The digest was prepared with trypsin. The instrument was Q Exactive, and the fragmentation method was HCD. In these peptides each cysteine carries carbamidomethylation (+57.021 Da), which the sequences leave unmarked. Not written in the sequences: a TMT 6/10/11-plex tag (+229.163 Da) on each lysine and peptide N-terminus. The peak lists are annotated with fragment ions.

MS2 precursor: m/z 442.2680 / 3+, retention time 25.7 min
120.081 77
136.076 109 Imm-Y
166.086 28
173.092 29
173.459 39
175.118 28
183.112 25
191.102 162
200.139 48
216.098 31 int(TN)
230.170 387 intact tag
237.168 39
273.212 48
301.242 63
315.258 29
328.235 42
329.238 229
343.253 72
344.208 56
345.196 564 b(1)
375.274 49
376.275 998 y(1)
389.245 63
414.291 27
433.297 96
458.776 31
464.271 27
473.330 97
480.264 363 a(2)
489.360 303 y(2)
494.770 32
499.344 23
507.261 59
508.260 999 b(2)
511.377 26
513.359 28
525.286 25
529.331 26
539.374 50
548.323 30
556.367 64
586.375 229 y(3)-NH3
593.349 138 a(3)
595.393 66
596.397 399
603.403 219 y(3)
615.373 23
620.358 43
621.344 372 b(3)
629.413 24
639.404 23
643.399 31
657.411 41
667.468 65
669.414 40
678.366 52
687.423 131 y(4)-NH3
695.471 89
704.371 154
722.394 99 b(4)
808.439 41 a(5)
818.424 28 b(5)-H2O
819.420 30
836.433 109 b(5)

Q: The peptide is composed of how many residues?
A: It contains 7 residues.

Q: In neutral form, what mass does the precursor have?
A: 1323.782 Da, found by subtracting 1.00728 from the m/z and multiplying the difference by 3.

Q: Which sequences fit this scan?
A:
1. DYLTNLK, probability 98%

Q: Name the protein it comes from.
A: Beta-glucosidase 44 (BGLU44, Q9LV33), residues 445 to 451; it is shared, with other genes numbering 4.

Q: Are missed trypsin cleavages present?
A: Zero missed sites.

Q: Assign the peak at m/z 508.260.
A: m/z 508.260 is labelled b(2), which refers to the first 2 residues (DY), charge 1+.

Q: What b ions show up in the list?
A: b1, b2, b3, b4 and b5.